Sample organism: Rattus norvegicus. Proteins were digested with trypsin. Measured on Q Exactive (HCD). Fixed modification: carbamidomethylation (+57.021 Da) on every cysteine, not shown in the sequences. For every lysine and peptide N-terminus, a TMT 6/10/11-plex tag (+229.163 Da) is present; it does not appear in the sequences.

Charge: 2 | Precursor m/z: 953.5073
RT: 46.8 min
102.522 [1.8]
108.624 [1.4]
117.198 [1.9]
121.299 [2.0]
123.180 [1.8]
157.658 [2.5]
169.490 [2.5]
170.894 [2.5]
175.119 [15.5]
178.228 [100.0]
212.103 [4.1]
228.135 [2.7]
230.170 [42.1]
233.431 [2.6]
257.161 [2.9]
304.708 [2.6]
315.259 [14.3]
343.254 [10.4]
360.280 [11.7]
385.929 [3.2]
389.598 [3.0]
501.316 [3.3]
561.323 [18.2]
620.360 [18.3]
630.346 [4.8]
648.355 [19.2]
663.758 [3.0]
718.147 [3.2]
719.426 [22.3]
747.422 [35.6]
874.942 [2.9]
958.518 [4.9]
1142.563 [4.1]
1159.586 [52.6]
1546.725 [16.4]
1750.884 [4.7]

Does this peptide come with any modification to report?
Yes. Modification(s): dioxidation on W2.

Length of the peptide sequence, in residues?
Residues: 14.

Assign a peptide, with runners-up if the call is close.
IW[Dioxidation]SVPNTSCVQVVR 0.90

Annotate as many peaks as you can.
* 175.119 = y1
* 212.103 = PN internal
* 228.135 = VQ internal
* 230.170 = whole tag
* 257.161 = y2-NH3
* 315.259 = a1
* 343.254 = b1
* 501.316 = y4
* 561.323 = b2
* 620.360 = a3
* 630.346 = b3-H2O
* 648.355 = b3
* 719.426 = a4
* 747.422 = b4
* 958.518 = b6
* 1142.563 = y10-NH3
* 1159.586 = y10
* 1546.725 = y13-NH3

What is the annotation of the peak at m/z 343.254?
m/z 343.254 is identified as b1, representing the first residue (I), charge 1+.

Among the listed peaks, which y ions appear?
y1, y4 and y10.